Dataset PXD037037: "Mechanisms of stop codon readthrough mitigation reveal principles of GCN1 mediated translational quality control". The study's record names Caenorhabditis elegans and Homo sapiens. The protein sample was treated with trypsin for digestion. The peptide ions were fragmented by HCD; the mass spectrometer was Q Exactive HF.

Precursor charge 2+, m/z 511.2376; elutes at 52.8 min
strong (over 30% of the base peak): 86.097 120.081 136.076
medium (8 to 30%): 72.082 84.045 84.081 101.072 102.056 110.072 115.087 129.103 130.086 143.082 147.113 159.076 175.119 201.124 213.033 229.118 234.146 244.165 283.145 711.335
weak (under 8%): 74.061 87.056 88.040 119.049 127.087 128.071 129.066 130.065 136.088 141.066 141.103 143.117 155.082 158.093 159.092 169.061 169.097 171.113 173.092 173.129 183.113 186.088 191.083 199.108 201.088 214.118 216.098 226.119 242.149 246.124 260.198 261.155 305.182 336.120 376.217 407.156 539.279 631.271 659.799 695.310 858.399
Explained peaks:
147.113 y1
234.146 y2
305.182 y3
376.217 y4
539.279 y5
711.335 y7
858.399 y8
129.103 y1-H2O
130.086 y1-NH3
283.145 a2
336.120 GDY internal
407.156 GDYA internal
84.081 immonium K-NH3
88.040 immonium D
120.081 immonium F
136.076 immonium Y
Likeliest peptide: YFGDYAASK
Estimated confidence: 99%
Other contenders: -
Formula: C48H64N10O15 | Calculated monoisotopic mass: 1020.4553 Da | Mass error: +5.3 ppm | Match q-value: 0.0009 | Protein's organism: Caenorhabditis elegans | Residues the ladder does not order: G3-D4